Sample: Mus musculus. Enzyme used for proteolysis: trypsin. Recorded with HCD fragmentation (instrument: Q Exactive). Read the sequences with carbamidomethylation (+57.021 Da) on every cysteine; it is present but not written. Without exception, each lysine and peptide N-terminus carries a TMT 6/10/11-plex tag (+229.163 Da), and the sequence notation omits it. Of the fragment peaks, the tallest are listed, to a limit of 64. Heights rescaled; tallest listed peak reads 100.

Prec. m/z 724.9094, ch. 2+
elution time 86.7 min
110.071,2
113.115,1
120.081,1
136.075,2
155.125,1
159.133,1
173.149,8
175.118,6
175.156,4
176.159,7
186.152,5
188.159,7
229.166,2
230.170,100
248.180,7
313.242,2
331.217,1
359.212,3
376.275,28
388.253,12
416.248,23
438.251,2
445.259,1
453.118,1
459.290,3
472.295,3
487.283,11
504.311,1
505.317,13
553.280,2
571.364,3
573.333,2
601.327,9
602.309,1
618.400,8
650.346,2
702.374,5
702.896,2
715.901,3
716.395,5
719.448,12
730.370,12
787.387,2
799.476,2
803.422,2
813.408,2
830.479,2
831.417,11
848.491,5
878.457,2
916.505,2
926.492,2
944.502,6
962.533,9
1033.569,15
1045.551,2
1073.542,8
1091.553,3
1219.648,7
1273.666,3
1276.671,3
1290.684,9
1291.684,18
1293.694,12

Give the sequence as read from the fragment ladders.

In neutral form, the 2+ precursor at m/z 724.9094 has a mass of 1447.804 Da.

The y series is read from the C-terminus and starts from water plus a proton (19.018):
y1 376.275: +357.257 = K(+229.16)
y2 505.317: +129.042 = E
y3 618.400: +113.083 = L/I
y4 719.448: +101.048 = T
y5 848.491: +129.043 = E
y6 962.533: +114.042 = N
y7 1033.569: +71.036 = A
How far from the last y ion to MH+? 415.24 = W with the terminal +229.16

b ions: N-terminus first, starting mass one proton (1.007):
b1 416.248: +415.241 = W with the terminal +229.16
b2 487.283: +71.035 = A
b3 601.327: +114.044 = N
b4 730.370: +129.043 = E
b5 831.417: +101.047 = T
b6 944.502: +113.085 = L/I
b7 1073.542: +129.040 = E
Delta mass, final b ion to full peptide (MH+ minus water): 357.26 = K(+229.16)

WANETLEK is the matched peptide, and its calculated mass is 1447.808 Da. Note that the steps do not separate L from I.

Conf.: 99%
Assigned peaks:
ion	m/z
tag ion	230.170
y(1)	376.275
a(1)	388.253
b(1)	416.248
a(2)	459.290
b(2)	487.283
y(2)	505.317
a(3)	573.333
b(3)	601.327
y(3)	618.400
a(4)	702.374
precursor-H2O 2+	715.901
precursor-NH3 2+	716.395
y(4)	719.448
b(4)	730.370
a(5)	803.422
b(5)-H2O	813.408
y(5)-H2O	830.479
b(5)	831.417
y(5)	848.491
a(6)	916.505
b(6)-H2O	926.492
b(6)	944.502
y(6)	962.533
y(7)	1033.569
a(7)	1045.551
b(7)	1073.542